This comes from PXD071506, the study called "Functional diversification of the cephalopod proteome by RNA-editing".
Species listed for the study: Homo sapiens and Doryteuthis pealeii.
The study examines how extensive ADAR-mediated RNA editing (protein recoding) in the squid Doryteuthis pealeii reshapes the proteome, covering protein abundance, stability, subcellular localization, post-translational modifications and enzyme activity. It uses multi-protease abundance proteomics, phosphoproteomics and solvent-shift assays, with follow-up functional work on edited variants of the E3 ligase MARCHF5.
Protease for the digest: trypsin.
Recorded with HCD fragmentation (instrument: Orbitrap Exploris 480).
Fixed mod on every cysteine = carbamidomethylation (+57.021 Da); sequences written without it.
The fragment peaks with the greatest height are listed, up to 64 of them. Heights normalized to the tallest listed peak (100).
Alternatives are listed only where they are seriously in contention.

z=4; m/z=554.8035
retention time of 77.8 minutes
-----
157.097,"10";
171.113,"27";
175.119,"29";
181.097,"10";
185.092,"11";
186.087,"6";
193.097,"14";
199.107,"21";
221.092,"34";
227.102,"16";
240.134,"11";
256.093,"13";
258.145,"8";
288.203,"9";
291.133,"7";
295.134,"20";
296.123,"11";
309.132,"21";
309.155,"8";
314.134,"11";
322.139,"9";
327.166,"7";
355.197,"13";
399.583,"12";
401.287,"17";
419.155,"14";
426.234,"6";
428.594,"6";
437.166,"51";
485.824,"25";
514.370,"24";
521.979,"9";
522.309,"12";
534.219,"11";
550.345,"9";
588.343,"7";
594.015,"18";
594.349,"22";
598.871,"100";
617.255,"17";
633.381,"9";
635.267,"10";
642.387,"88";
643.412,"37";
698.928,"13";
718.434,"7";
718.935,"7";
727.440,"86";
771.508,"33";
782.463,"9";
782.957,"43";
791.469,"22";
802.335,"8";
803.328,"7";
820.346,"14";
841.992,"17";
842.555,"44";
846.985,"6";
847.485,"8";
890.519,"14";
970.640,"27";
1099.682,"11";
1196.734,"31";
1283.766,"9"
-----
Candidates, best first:
1. YGTDPTQGLSPEKAKEILLR, 99%
PTMs: none | Theoretical neutral mass: 2215.1848 Da | Share of listed intensity explained: 88% | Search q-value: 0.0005 | From protein: Sodium/potassium-transporting ATPase subunit alpha (A4LAB2) | Position in protein: 60-79
Peak labels:
internal-SP-CO: 157.097
internal-GL: 171.113
y1: 175.119
internal-PT-H2O: 181.097
internal-SP: 185.092
internal-QG: 186.087
a2: 193.097
internal-PT: 199.107
b2: 221.092
internal-PE: 227.102
internal-EK-H2O: 240.134
internal-EK: 258.145
y2: 288.203
internal-TDP-H2O: 296.123
internal-PTQ-H2O: 309.155
internal-TDP: 314.134
b3: 322.139
internal-PTQ: 327.166
internal-PEK: 355.197
y10³⁺: 399.583
y3: 401.287
b4-H2O: 419.155
internal-PEKA: 426.234
y11³⁺: 428.594
b4: 437.166
y8²⁺: 485.824
y4: 514.370
b5: 534.219
y9²⁺: 550.345
y16³⁺: 594.015
y16³⁺+i: 594.349
y10²⁺: 598.871
b6-H2O: 617.255
y11-H2O²⁺: 633.381
b6: 635.267
y11²⁺: 642.387
y5: 643.412
y12²⁺: 698.928
y13-H2O²⁺: 718.434
y13-H2O²⁺+i: 718.935
y13²⁺: 727.440
y6: 771.508
y14-H2O²⁺: 782.463
y14-NH3²⁺: 782.957
y14²⁺: 791.469
b8-H2O: 802.335
b8: 820.346
y15²⁺: 841.992
y16²⁺: 890.519
y8: 970.640
y9: 1099.682
y10: 1196.734
y11: 1283.766